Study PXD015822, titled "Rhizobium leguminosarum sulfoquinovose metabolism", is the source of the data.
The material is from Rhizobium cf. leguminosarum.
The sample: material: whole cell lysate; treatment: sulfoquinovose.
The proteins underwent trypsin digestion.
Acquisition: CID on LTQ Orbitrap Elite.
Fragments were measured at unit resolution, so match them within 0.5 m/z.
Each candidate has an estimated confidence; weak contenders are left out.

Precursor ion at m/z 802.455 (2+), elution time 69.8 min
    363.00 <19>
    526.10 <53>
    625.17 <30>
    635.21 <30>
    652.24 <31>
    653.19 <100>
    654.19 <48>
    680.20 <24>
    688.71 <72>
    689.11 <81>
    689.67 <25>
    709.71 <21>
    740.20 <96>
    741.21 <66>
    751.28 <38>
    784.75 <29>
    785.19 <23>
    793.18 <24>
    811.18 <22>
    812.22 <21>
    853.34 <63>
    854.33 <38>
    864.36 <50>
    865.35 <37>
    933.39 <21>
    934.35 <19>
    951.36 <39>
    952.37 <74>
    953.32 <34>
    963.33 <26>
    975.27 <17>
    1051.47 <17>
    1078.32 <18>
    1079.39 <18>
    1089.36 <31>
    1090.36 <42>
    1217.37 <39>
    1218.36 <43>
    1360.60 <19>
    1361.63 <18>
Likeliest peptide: LNPDLVVLSPGPGTPK
Confidence: strong, 90%
Monoisotopic mass: 1602.8981 Da | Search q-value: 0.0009 | Measured neutral mass: 1602.895 Da | Residues the ladder does not order: L1-N2, P3-L5, P10-T14, P15-K16
Identified fragments:
m/z 526.10: y11(2+)
m/z 635.21: b6-17 or y7-18
m/z 652.24: b6
m/z 653.19: y7
m/z 654.19: y7+i
m/z 688.71: y14(2+)
m/z 740.20: y8
m/z 751.28: b7
m/z 793.18: parent-18(2+)
m/z 853.34: y9
m/z 854.33: y9+i
m/z 864.36: b8
m/z 933.39: b9-18
m/z 951.36: b9
m/z 952.37: y10
m/z 953.32: y10+i
m/z 1051.47: y11
m/z 1360.60: b14
m/z 1361.63: b14+i